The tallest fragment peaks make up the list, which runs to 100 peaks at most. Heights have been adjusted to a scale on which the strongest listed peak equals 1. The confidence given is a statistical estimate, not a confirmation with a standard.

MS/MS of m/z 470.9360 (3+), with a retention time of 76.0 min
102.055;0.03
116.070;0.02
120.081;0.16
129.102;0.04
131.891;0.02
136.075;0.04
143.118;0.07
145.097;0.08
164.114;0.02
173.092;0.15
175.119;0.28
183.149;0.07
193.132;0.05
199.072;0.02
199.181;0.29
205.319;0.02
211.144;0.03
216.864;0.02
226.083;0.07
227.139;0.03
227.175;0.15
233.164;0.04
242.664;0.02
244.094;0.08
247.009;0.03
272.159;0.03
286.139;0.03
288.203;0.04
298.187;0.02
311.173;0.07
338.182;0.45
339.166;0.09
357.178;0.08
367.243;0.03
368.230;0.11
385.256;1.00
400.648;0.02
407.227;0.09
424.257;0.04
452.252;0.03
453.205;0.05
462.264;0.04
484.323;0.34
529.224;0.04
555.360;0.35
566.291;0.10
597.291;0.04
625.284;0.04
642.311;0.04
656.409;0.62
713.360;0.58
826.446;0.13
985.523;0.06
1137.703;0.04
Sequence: ENLIDGITAVPIR - 99%
Modified residues: none | Formula: C62H107N17O20 | Error: -1.2 ppm | Intensity explained: 65% | Cleavages seen: 9 of 12 | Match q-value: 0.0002 | Species: Drosophila melanogaster | Order not shown by the fragments: E1-N2, I4-G6
Fragment annotation:
a1: 102.06
internal TA-CO: 145.10
internal TA: 173.09
y1: 175.12
internal PI-CO: 183.15
y3^2+: 193.13
internal LI-CO: 199.18
internal PI: 211.14
b2-H2O: 226.08
internal LI: 227.18
y4^2+: 242.66
b2: 244.09
internal GIT: 272.16
internal IDG: 286.14
y2: 288.20
b3-H2O: 339.17
b3: 357.18
y3-H2O: 367.24
y3-NH3: 368.23
y3: 385.26
b4-H2O: 452.25
y9-H2O^2+: 462.26
y4: 484.32
y5: 555.36
b6-NH3: 625.28
b6: 642.31
y6: 656.41

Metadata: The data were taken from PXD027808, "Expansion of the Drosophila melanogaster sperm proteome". Organism: Drosophila melanogaster. Conditions of this sample: strain: w1118; material: sperm from seminal vesicles; time: 7 days old; medium: cornmeal medium. The enzyme used for digestion was trypsin. Acquired on Q Exactive.